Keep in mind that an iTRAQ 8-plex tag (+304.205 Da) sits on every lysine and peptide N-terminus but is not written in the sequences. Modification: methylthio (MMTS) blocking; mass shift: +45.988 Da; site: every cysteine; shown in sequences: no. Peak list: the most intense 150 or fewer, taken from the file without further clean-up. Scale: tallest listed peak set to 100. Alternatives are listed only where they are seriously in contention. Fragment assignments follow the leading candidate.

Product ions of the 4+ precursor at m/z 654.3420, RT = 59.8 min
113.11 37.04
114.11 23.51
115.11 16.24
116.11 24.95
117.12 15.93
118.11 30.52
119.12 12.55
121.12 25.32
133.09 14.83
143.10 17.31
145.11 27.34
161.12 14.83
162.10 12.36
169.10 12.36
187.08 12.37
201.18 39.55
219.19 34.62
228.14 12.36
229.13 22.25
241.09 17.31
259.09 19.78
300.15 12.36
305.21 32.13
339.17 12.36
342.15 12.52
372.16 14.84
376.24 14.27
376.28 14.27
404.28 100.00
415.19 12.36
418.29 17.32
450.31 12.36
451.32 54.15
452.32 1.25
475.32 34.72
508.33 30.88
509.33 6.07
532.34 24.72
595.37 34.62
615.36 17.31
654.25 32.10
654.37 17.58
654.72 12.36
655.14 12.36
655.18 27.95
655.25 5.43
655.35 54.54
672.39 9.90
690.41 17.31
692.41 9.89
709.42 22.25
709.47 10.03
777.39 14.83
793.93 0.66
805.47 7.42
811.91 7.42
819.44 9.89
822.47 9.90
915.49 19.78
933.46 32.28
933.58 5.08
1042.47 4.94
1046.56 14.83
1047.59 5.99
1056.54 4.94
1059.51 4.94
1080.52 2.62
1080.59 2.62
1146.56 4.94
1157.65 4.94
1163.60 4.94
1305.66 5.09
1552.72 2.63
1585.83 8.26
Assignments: 113.11 reporter, 114.11 reporter, 115.11 reporter, 116.11 reporter, 117.12 reporter, 118.11 reporter, 119.12 reporter, 121.12 reporter, 305.21 cleaved tag, 376.28 a1, 404.28 b1, 451.32 y1, 452.32 y1+i, 475.32 b2, 508.33 y2, 532.34 b3, 595.37 y3, 672.39 b5-18, 690.41 b5, 709.42 y4, 805.47 y5-17, 819.44 b6, 915.49 b8-18, 1046.56 b9, 1080.59 y7
Assignment: VAGTGEGGLEEMVEELNSGK
ID confidence: near certain, 99%
Modifications: only the fixed ones
Calculated mass: 2613.3417 Da
Mass error: -1.1 ppm
Matched intensity: 47%
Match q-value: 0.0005
From protein: Drebrin-like protein (DBNL, Q9UJU6)
Species: Homo sapiens
Precursor neutral mass: 2613.339 Da
Order taken from the database: T4-G5, G7-L9, E10-V13, E14-L16

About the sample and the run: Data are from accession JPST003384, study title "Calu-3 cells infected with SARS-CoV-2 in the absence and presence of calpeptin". Organism(s): Homo sapiens. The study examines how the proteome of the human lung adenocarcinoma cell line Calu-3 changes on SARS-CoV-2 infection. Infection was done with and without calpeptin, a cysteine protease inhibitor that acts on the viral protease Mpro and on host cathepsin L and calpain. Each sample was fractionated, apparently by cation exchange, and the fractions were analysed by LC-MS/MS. The sample: strain: Calu-3; material: cells. The protease here was trypsin. Instrument = TripleTOF 5600.